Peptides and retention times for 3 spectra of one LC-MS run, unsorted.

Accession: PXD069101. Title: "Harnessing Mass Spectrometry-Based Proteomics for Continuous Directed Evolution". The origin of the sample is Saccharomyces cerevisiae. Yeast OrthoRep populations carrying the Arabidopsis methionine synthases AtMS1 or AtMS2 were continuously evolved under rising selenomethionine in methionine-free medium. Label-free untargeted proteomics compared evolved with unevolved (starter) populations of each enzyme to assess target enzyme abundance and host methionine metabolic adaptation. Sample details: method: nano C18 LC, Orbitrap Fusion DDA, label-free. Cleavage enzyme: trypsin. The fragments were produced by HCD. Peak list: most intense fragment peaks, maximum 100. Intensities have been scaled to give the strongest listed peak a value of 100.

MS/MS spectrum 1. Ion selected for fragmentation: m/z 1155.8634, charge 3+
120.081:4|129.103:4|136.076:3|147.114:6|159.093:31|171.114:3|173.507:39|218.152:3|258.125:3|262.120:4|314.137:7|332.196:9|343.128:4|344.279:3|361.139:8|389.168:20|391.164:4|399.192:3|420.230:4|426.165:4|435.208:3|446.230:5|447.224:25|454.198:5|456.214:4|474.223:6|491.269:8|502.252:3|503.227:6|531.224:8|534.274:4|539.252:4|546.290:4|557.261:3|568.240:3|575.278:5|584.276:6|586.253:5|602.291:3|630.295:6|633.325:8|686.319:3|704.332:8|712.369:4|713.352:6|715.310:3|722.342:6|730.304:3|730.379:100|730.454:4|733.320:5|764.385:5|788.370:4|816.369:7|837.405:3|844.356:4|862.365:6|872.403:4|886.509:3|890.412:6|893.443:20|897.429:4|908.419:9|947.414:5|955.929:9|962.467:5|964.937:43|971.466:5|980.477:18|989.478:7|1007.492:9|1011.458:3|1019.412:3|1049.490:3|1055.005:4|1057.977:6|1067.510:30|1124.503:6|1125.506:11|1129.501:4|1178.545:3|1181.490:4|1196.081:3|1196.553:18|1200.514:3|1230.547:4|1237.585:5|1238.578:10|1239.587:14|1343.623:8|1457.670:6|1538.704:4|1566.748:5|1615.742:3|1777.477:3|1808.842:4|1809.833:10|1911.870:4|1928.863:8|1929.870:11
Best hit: GSTDITFWVGETGWPTDGTNFESSYPSVDNAK
Confidence in the match: 99%
Fragment annotation: 147.114 y1, 218.152 y2, 332.196 y3, 447.224 y4, 546.290 y5, 633.325 y6, 730.379 y7, 893.443 y8, 980.477 y9, 1067.510 y10, 1196.553 y11, 1343.623 y12, 1457.670 y13, 1615.742 y15, 1928.863 y18, 964.937 y18^2, 1057.977 y19^2, 361.139 b4, 474.223 b5, 575.278 b6, 722.342 b7, 908.419 b8, 1007.492 b9, 129.103 y1-H2O, 712.369 y7-H2O, 713.352 y7-NH3, 962.467 y9-H2O, 1049.490 y10-H2O, 1178.545 y11-H2O, 955.929 y18-H2O^2, 343.128 b4-H2O, 456.214 b5-H2O, 557.261 b6-H2O, 704.332 b7-H2O, 890.412 b8-H2O, 989.478 b9-H2O, 446.230 a5, 262.120 internal NF, 314.137 internal PTD, 391.164 internal NFE, 399.192 internal PSVD, 435.208 internal TFW, 534.274 internal TFWV, 584.276 internal PSVDNA, 586.253 internal PTDGTN, 120.081 imm(F), 136.076 imm(Y), 159.093 imm(W), 1929.870 y18+i
Further peaks fit a co-eluting peptide: MAWIGDANNVINDMC[Carbamidomethyl]IAC[Carbamidomethyl]LK (2+, m/z 1155.04): 389.168 b3, 420.230 y3, 491.269 y4, 502.252 b4, 764.385 y6, 1124.503 y9, 1237.585 y10
Elution time: 29.6 minutes

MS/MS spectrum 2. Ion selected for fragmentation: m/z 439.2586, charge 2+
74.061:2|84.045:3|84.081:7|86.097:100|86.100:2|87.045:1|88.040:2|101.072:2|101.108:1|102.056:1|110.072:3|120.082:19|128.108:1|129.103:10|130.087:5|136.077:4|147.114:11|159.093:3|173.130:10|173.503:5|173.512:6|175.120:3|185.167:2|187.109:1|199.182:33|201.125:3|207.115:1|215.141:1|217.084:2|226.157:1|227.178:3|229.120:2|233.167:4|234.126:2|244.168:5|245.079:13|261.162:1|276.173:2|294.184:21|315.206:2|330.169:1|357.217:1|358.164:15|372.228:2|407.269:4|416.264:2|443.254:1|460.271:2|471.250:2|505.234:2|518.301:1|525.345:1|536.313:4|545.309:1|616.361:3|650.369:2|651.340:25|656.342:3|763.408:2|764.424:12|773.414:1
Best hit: LIDEIFK
Confidence in the match: 99%
Fragment annotation: 147.114 y1, 294.184 y2, 407.269 y3, 536.313 y4, 651.340 y5, 764.424 y6, 227.178 b2, 471.250 b4, 129.103 y1-H2O, 130.087 y1-NH3, 276.173 y2-H2O, 518.301 y4-H2O, 199.182 a2, 443.254 a4, 201.125 internal ID-CO, 217.084 internal DE-CO, 229.120 internal ID, 233.167 internal IF-CO, 245.079 internal DE, 261.162 internal IF, 358.164 internal IDE, 505.234 internal DEIF, 84.045 imm(E-H2O), 84.081 imm(K-NH3), 86.097 imm(L/I), 88.040 imm(D), 101.108 imm(K), 102.056 imm(E), 120.082 imm(F)
Elution time: 19.1 minutes

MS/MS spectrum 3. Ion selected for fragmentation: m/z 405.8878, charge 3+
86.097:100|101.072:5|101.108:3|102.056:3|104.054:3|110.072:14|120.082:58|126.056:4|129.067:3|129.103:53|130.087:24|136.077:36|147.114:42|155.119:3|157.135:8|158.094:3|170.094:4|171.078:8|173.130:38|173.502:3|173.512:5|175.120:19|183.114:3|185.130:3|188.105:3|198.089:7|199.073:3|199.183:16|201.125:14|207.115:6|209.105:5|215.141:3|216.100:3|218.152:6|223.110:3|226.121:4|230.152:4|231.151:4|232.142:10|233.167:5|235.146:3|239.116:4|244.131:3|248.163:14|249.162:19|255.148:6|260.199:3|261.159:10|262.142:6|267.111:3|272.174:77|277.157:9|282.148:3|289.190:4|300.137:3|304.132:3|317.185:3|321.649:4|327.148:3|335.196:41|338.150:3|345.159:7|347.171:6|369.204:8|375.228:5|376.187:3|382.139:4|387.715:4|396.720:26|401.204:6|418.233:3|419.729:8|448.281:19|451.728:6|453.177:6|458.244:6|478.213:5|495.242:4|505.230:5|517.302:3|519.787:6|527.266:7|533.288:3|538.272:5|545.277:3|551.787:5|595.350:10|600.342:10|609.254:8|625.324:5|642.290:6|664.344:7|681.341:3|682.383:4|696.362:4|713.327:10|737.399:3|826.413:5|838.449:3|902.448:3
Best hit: IIYLAHEDNK
Confidence in the match: 99%
Fragment annotation: 147.114 y1, 261.159 y2, 376.187 y3, 505.230 y4, 642.290 y5, 321.649 y5^2, 713.327 y6, 826.413 y7, 495.242 y8^2, 551.787 y9^2, 129.103 y1-H2O, 130.087 y1-NH3, 244.131 y2-NH3, 199.183 a2, 338.150 internal AHE, 382.139 internal HED, 453.177 internal AHED, 86.097 imm(L/I), 101.108 imm(K), 102.056 imm(E), 110.072 imm(H), 136.077 imm(Y)
Elution time: 10.6 minutes